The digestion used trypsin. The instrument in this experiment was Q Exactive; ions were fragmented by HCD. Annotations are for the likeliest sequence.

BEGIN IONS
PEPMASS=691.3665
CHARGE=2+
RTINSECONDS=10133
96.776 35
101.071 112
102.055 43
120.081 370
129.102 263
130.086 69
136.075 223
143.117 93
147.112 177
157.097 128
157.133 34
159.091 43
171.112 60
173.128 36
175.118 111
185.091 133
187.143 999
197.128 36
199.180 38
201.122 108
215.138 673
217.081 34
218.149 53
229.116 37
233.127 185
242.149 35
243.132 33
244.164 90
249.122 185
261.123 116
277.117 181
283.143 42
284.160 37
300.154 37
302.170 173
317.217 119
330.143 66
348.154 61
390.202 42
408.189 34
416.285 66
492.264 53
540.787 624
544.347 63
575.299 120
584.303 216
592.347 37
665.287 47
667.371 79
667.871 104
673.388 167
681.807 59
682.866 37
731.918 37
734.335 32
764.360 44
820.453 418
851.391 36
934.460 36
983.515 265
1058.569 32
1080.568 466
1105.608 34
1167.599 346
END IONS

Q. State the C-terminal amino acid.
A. Lysine (K).

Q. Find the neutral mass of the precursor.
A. The calculation (m/z − 1.00728) × 2 returns 1380.718 Da.

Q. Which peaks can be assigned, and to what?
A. 147.112 y1, 317.217 y3, 416.285 y4, 544.347 y5, 673.388 y6, 820.453 y7, 983.515 y8, 492.264 y8^2+, 1080.568 y9, 540.787 y9^2+, 1167.599 y10, 584.303 y10^2+, 215.138 b2, 302.170 b3, 129.102 y1-H2O, 130.086 y1-NH3, 575.299 y10-H2O^2+, 197.128 b2-H2O, 284.160 b3-H2O, 187.143 a2, 143.117 int(GL-CO), 157.097 int(VG), 171.112 int(GL), 173.128 int(LS-CO), 185.091 int(SP), 201.122 int(LS), 233.127 int(PY-CO), 249.122 int(FE-CO), 261.123 int(PY), 277.117 int(FE), 330.143 int(SPY-H2O), 348.154 int(SPY), 408.189 int(PYF), 665.287 int(PYFEQ), 764.360 int(PYFEQV), 101.071 imm Q, 102.055 imm E, 120.081 imm F, 136.075 imm Y

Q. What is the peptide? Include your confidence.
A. TLSPYFEQVGLK (confidence 99%)

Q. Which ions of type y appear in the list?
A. y1, y3, y4, y5, y6, y7, y8, y9 and y10.